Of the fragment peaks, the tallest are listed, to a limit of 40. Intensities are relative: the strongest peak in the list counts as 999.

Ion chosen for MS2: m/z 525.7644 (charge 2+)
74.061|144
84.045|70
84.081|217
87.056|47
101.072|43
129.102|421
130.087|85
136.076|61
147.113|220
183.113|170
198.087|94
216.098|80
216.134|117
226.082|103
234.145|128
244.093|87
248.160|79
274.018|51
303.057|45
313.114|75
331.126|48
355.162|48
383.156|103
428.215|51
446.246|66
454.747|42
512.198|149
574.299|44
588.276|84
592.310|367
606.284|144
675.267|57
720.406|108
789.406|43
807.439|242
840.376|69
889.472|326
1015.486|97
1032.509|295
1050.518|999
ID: [Formyl]-NTSKFPNSK (0.90)
Monoisotopic mass: 1049.5142 Da
Share of listed intensity explained: 67%
Bonds covered: 7 of 8
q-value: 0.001
Organism: Flavobacterium johnsoniae
Observed mass: 1049.514 Da
Fragment annotation:
mz,ion
74.061,immonium T
84.081,immonium K-NH3
87.056,immonium N
129.102,y1-H2O+
130.087,y1-NH3+
147.113,y1+
216.098,a2+
216.134,y2-H2O+
226.082,b2-H2O+
234.145,y2+
244.093,b2+
313.114,b3-H2O+
331.126,b3+
428.215,y4-NH3+
454.747,y8++
574.299,y5-H2O+
588.276,b5-H2O+
592.310,y5+
606.284,b5+
720.406,y6+
807.439,y7+
1050.518,precursor+

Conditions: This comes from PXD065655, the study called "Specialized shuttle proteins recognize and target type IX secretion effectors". Taxonomy: Flavobacterium johnsoniae. Sample details: strain: CJ1827 (streptomycin-resistant derivative of ATCC 17061); material: cell lysate; medium: Casitone Yeast Extract (CYE); extract: anti-GFP co-immunoprecipitation after DSSO cross-linking. The proteins underwent trypsin digestion. Instrument = Q Exactive Plus. These are deconvoluted peaks, so an ion of higher charge, the precursor included, can appear at its 1+ m/z.